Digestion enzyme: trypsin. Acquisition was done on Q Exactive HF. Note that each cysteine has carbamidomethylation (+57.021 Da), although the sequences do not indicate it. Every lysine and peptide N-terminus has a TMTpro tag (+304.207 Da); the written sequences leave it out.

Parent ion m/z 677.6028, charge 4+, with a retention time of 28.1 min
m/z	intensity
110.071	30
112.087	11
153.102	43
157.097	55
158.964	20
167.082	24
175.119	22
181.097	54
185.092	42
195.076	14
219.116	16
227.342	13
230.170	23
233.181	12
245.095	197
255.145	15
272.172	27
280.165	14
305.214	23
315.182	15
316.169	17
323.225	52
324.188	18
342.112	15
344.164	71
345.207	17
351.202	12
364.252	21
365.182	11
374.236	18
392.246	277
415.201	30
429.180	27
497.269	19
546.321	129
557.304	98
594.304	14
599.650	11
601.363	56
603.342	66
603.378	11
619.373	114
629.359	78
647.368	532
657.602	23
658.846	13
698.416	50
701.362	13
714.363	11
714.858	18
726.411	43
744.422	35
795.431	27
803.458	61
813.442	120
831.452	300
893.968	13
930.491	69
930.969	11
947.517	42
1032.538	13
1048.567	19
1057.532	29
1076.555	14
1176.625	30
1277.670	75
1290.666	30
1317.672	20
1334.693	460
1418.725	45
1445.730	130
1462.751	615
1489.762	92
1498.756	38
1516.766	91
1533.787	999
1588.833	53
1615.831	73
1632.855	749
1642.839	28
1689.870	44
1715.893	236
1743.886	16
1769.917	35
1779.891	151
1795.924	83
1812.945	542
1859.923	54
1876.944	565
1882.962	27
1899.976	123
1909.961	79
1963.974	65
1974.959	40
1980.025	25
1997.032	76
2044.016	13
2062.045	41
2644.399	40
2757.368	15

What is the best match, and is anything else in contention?
SPGTPSPM(ox)VAQGTQTPHRPSTPR
How sure: 99%
Runners-up: none close

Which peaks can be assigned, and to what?
110.071  imm H
112.087  imm R-NH3
157.097  internal PS-CO
167.082  internal PS-H2O
175.119  y1
185.092  internal PS
245.095  internal PM(ox)
255.145  y2-NH3
272.172  y2
305.214  whole tag
344.164  internal PM(ox)V
364.252  a1
392.246  b1
415.201  internal PM(ox)VA
429.180  internal PSPM(ox)
546.321  b3
557.304  y5
619.373  a4
629.359  b4-H2O
647.368  b4
658.846  y12-H2O++
726.411  b5-H2O
744.422  b5
803.458  a6
813.442  b6-H2O
831.452  b6
930.491  y8-NH3
947.517  y8
1048.567  y9
1057.532  b8-H2O
1176.625  y10
1277.670  y11
1317.672  y12-NH3
1334.693  y12
1445.730  y13-NH3
1462.751  y13
1516.766  y14-NH3
1533.787  y14
1615.831  y15-NH3
1632.855  y15
1715.893  y16-CH4SO
1779.891  y16
1812.945  y17-CH4SO
1859.923  y17-NH3
1876.944  y17
1899.976  y18-CH4SO
1963.974  y18
1997.032  y19-CH4SO
2044.016  y19-NH3

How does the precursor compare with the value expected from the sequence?
The mass error is -0.4 ppm, as the calculated m/z is 677.6031.

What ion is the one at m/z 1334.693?
That peak, m/z 1334.693, is y12: the last 12 residues (GTQTPHRPSTPR), charge 1+.

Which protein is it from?
RCG25274, isoform CRA_a (Bsn, A6I338), residues 1512 to 1534.

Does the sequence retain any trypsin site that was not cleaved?
Count: 0.